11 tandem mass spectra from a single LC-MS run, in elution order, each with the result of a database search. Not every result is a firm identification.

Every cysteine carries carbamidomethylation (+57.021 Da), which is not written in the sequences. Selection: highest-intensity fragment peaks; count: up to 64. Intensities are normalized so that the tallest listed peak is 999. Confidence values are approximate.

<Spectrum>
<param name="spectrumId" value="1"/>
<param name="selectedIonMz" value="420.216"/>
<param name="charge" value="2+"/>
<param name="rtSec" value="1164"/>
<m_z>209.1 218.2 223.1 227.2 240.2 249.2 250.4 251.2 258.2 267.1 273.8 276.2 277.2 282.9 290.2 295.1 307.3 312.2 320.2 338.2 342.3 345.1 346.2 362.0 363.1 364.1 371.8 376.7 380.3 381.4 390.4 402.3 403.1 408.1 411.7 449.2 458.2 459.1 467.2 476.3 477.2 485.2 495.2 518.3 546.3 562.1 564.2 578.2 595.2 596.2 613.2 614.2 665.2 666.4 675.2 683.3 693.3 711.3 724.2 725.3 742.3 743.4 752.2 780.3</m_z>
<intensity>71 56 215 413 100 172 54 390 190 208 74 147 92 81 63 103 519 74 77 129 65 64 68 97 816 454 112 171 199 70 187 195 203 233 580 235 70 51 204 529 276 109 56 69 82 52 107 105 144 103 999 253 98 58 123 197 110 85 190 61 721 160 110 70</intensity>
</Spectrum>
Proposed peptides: {"PEHLSEK": "firm"}
Modifications: none; Molecular formula: C36H58N10O13; Cleavages seen: 6 of 6; From protein: Acireductone dioxygenase (mtnD, O31669); Peptide ends: one end was not made by the enzyme; Order not fixed by the main ion series: none
Ion assignments:
* 613.2 = y5
* 363.1 = y3
* 742.3 = y6
* 411.7 = parent-H2O^2+
* 476.3 = y4
* 307.3 = y5^2+
* 227.2 = b2
* 614.2 = y5 isotope
* 743.4 = y6 isotope
* 276.2 = y2
* 595.2 = y5-H2O
* 675.2 = b6-H2O
* 371.8 = y6^2+
* 693.3 = b6
* 564.2 = b5
* 546.3 = b5-H2O
* 209.1 = b2-H2O
* 458.2 = y4-H2O
* 345.1 = y3-H2O

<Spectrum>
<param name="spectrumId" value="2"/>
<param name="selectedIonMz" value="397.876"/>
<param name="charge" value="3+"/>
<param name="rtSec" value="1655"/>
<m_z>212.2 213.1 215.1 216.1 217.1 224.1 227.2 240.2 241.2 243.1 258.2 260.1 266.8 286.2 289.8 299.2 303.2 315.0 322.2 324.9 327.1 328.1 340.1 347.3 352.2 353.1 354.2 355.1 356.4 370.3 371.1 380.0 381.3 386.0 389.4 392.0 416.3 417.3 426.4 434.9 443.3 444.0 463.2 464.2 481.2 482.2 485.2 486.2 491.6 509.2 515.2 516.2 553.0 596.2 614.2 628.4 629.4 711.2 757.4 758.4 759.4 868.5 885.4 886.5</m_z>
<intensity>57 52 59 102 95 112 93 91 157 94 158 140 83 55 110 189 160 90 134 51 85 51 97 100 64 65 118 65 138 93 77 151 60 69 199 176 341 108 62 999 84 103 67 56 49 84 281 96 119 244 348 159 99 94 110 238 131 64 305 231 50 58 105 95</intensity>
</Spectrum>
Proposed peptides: {"QIKE[-18.0106]PEYFR": "good"}
Modifications: dehydration on E4; Molecular formula: C56H82N14O15; Cleavages seen: 6 of 8; From protein: Uncharacterized protein YxbB (yxbB, P46326); Order not fixed by the main ion series: Q1-K3
Ion assignments:
* 485.2 = y3
* 509.2 = b8^2+
* 392.0 = parent-H2O^3+
* 241.2 = b4^2+
* 356.4 = y5^2+
* 322.2 = y2
* 354.2 = b6^2+
* 224.1 = b2-H2O
* 289.8 = b5^2+
* 614.2 = y4
* 486.2 = y3 isotope
* 243.1 = y3^2+
* 370.3 = b3
* 463.2 = b4-H2O
* 353.1 = b3-NH3
* 352.2 = b3-H2O
* 711.2 = y5
* 481.2 = b4

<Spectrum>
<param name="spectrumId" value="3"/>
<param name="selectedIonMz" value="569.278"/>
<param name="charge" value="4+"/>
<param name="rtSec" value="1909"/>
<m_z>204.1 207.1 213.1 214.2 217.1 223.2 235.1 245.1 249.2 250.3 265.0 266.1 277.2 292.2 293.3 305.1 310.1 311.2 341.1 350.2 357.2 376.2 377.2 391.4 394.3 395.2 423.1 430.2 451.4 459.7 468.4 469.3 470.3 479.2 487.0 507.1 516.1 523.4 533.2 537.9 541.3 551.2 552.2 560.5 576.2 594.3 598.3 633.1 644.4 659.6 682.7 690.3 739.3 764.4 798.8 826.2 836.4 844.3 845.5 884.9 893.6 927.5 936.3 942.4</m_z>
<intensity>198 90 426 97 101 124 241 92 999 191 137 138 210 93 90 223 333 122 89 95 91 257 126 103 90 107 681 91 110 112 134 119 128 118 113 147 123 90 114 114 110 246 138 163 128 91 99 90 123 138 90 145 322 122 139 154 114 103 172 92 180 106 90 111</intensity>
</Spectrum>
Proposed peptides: not identified

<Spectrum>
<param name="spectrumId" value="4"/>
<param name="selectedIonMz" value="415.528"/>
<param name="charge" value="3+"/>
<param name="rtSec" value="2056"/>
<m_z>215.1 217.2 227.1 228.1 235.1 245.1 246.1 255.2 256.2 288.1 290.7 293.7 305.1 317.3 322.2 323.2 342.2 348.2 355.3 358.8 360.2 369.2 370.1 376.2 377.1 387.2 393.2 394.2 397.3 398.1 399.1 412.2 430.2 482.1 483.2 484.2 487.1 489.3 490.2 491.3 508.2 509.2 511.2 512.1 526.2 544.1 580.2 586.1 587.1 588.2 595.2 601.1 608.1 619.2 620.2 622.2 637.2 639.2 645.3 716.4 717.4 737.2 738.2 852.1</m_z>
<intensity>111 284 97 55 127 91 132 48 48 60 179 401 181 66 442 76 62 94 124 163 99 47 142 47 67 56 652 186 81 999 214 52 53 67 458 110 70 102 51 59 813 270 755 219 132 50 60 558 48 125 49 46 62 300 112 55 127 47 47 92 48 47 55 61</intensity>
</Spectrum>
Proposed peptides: {"YD[-18.0106]HLPEDAFR": "tentative", "YDHLPE[-18.0106]DAFR": "speculative"}
Localization is not certain.
From protein: ATP synthase subunit beta (atpD, P37809)
Ion assignments (top candidate):
* 398.1 = b3
* 508.2 = y4
* 511.2 = b4
* 393.2 = y3
* 483.2 = a4
* 322.2 = y2
* 509.2 = y4 isotope
* 512.1 = b4 isotope
* 399.1 = b3 isotope
* 394.2 = y3 isotope
* 305.1 = y2-NH3 or b5^2+
* 358.8 = y6-H2O^2+
* 370.1 = a3
* 637.2 = y5
* 360.2 = b6-H2O^2+
* 369.2 = b6^2+
* 737.2 = b6

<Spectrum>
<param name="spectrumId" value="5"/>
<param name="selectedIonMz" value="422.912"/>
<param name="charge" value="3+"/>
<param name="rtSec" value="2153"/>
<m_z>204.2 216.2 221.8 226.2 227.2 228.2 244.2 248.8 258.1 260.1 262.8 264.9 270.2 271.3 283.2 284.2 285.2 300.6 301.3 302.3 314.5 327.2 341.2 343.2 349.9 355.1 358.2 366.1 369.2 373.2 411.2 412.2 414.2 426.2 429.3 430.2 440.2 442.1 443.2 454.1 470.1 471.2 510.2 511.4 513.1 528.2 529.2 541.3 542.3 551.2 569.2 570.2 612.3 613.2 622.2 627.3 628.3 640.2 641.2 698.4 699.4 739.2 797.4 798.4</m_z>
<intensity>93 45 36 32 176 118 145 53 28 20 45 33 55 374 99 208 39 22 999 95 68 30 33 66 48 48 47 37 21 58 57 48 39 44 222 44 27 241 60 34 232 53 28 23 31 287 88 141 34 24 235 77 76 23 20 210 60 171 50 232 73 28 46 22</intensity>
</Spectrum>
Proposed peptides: {"PEGWVAVVKPGK": "firm"}
Modifications: none; Molecular formula: C60H95N15O15; Cleavages seen: 8 of 11; From protein: Large ribosomal subunit protein uL16 (rplP, P14577); Peptide ends: one end was not made by the enzyme; Order not fixed by the main ion series: P1-E2, G3-W4, G11-K12
Ion assignments:
* 301.3 = y3
* 528.2 = y5
* 442.1 = a4
* 569.2 = b5
* 698.4 = y7
* 470.1 = b4
* 429.3 = y4
* 627.3 = y6
* 284.2 = b3 or y3-NH3
* 227.2 = b2
* 640.2 = b6
* 541.3 = a5
* 283.2 = y3-H2O
* 204.2 = y2
* 529.2 = y5 isotope
* 570.2 = b5 isotope
* 699.4 = y7 isotope
* 628.3 = y6 isotope
* 471.2 = b4 isotope
* 641.2 = b6 isotope
* 797.4 = y8
* 430.2 = y4 isotope
* 739.2 = b7
* 798.4 = y8 isotope

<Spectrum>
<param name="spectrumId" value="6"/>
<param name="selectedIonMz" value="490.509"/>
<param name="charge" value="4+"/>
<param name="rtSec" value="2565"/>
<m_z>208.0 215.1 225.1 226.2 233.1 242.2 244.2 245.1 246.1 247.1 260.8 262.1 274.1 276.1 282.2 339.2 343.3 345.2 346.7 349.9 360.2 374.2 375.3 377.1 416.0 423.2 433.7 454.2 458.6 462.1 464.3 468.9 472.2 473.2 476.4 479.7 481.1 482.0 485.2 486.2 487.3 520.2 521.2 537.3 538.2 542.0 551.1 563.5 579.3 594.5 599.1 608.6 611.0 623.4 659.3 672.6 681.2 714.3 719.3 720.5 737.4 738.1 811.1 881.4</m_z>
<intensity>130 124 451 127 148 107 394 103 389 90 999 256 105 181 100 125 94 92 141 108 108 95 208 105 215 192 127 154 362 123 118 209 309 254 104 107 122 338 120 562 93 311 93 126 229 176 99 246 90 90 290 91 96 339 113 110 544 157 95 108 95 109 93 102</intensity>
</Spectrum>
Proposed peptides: {"SHGGFLDYLK[+70.0419]NHPYLK": "good"}
Modifications: butyrylation on K10; Molecular formula: C93H135N23O24; Cleavages seen: 9 of 15; From protein: 5-methyltetrahydropteroyltriglutamate--homocysteine methyltransferase (metE, P80877); Order not fixed by the main ion series: S1-H2, L9-H12, Y14-K16
Ion assignments:
* 260.8 = y4^2+
* 486.2 = b5
* 681.2 = y10^2+
* 225.1 = b2
* 623.4 = y9^2+
* 520.2 = y4
* 423.2 = y3
* 542.0 = y8^2+
* 714.3 = b7
* 339.2 = b4
* 720.5 = b12^2+
* 282.2 = b3
* 737.4 = y11^2+
* 521.2 = y4 isotope
* 811.1 = y12^2+
* 487.3 = b5 isotope

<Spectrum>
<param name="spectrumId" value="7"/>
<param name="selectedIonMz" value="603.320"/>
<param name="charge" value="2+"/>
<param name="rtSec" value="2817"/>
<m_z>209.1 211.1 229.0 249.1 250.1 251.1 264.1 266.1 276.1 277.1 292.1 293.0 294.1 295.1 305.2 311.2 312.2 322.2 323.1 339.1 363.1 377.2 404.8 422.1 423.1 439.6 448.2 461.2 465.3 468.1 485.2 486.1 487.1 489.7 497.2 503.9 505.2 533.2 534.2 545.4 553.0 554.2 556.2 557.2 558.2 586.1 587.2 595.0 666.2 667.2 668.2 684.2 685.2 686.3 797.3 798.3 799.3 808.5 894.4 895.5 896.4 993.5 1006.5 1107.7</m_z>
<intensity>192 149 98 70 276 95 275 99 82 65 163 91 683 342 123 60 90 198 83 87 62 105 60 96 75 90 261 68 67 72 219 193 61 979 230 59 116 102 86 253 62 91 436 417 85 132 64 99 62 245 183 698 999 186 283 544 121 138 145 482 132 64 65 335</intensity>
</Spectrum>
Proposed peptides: {"VET[-18.0106]PLQAYFR": "fair", "VE[-18.0106]TPLQAYFR": "speculative"}
Localization is not certain.
From protein: Iron-sulfur cluster assembly protein SufB (sufB, O32162)
Ion assignments (top candidate):
* 489.7 = y8^2+
* 684.2 = y5
* 294.1 = b3-H2O
* 556.2 = y4
* 797.3 = y6
* 667.2 = y5-NH3
* 485.2 = y3
* 322.2 = y2
* 211.1 = b2-H2O
* 894.4 = y7
* 305.2 = y2-NH3
* 229.0 = b2
* 312.2 = b3
* 468.1 = y3-NH3
* 666.2 = y5-H2O

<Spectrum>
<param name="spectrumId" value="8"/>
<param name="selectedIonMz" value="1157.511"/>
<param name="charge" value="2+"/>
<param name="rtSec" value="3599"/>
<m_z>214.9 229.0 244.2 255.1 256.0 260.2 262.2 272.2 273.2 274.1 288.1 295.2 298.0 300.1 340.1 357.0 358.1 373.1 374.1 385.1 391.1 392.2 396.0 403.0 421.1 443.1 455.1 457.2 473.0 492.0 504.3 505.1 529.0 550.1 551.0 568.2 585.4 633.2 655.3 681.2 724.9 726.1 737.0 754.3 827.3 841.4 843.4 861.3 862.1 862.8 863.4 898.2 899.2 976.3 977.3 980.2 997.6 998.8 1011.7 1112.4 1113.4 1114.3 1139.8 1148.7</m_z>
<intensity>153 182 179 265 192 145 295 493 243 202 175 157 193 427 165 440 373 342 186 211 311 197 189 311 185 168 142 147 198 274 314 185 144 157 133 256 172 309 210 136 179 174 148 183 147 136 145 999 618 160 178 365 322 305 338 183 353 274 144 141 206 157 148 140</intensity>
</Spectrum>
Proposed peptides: {"DGTM[+15.9949]FWNELNIDPMEIEDK as its M+1 isotope": "firm"}
Modifications: oxidation on M4; Molecular formula: C100H149N23O36S2; Cleavages seen: 10 of 18; From protein: Blue-light photoreceptor (pfyP, O34627); Order not fixed by the main ion series: D1-M4, N7-E8, L9-I11, P13-M14, D18-K19
Ion assignments:
* 861.3 = y7
* 862.1 = y7 isotope
* 997.6 = b8
* 504.3 = y4
* 391.1 = y3
* 403.0 = b4-H2O
* 633.2 = y5
* 976.3 = y8
* 262.2 = y2
* 568.2 = b5
* 421.1 = b4
* 980.2 = b8-NH3
* 754.3 = b6
* 550.1 = b5-H2O
* 843.4 = y7-H2O

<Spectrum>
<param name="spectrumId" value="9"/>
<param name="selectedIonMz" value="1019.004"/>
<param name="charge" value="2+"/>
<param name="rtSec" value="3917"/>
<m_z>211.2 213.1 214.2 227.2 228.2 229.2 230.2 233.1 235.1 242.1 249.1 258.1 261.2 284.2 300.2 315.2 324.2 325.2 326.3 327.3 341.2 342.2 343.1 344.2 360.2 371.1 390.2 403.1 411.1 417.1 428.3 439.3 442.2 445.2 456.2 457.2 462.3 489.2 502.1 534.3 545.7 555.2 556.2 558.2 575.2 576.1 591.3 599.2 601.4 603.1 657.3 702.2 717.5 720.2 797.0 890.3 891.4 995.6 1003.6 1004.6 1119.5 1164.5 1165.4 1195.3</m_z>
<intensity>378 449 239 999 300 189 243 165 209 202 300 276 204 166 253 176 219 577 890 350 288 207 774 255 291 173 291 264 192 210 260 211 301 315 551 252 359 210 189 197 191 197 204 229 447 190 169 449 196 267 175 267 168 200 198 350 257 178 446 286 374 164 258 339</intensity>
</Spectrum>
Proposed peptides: {"LIVLYDSN[+0.9840]DISLDGDLDR": "tentative"}
Ion assignments:
* 227.2 = b2
* 326.3 = b3
* 575.2 = y5
* 1003.6 = y9
* 890.3 = y8
* 1004.6 = y9 isotope
* 403.1 = y3
* 558.2 = y5-NH3
* 439.3 = b4
* 576.1 = y5 isotope
* 717.5 = b6

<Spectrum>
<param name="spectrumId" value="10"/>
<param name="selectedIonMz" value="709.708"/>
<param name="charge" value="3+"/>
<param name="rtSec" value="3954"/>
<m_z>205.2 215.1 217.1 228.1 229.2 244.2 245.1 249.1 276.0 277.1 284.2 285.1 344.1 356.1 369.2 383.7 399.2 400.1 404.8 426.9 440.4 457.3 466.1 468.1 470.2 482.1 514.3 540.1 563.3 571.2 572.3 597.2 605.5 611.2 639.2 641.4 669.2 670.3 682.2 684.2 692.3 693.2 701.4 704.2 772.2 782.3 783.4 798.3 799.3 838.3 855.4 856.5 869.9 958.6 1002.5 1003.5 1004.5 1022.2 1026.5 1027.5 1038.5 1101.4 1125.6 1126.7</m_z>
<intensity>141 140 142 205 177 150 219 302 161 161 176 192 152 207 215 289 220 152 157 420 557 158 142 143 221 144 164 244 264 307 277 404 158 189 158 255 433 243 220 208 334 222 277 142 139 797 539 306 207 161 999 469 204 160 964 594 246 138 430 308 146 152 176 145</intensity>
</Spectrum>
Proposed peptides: {"AFHALELPFVFGNLD[-18.0106]GLER": "tentative", "AFHALELPFVFGNLDGLE[-18.0106]R": "tentative"}
Localization is not certain.
From protein: Para-nitrobenzyl esterase (pnbA, P37967)
Ion assignments (top candidate):
* 855.4 = y8
* 1002.5 = y9
* 782.3 = b7
* 1003.5 = y9 isotope
* 440.4 = b8^2+
* 856.5 = y8 isotope
* 669.2 = b6
* 1026.5 = b9
* 1027.5 = b9 isotope
* 571.2 = y5
* 798.3 = y7
* 563.3 = b10^2+
* 540.1 = b5
* 670.3 = b6 isotope
* 684.2 = y6
* 356.1 = b3
* 1125.6 = b10
* 838.3 = y8-NH3
* 1101.4 = y10
* 1126.7 = b10 isotope

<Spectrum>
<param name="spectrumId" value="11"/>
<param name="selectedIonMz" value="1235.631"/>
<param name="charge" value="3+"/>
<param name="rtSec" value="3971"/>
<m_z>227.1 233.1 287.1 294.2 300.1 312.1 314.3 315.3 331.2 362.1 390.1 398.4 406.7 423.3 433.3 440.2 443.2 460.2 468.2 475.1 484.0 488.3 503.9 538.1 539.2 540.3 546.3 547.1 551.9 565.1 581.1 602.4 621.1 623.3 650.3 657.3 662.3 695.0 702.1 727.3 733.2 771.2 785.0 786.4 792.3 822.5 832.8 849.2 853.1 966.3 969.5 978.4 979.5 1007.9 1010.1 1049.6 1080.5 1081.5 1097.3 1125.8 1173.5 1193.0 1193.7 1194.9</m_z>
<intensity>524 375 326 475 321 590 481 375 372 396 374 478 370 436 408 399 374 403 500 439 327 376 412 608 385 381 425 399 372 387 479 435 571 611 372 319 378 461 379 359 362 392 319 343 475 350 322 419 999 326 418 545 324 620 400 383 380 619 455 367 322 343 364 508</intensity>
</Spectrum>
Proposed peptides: {"LLSFMKEEAYKPLTVQELEEMLNITEAEEFK as its M+2 isotope": "fair", "LLSFMKEEAYKPLTVKELEEMLNITEAEEFK as its M+2 isotope": "speculative"}
Another sequence also explains some of the peaks.
Ion assignments (top candidate):
* 623.3 = y5
* 978.4 = b8
* 227.1 = b2
* 294.2 = y2
* 423.3 = y3
* 1049.6 = b9
* 1080.5 = y9
* 1125.8 = b19^2+
* 1193.7 = y10
* 966.3 = y8
* 979.5 = b8 isotope

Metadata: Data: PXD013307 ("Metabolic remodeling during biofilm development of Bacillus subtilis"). Sample origin: Bacillus subtilis subsp. subtilis NCIB 3610 = ATCC 6051 = DSM 10. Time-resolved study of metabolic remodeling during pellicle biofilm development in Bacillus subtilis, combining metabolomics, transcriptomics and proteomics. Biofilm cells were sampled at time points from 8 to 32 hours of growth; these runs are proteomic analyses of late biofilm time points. Proteolysis: trypsin. The method of fragmentation was HCD. Fragment masses are of low resolution, good to about 0.5 m/z.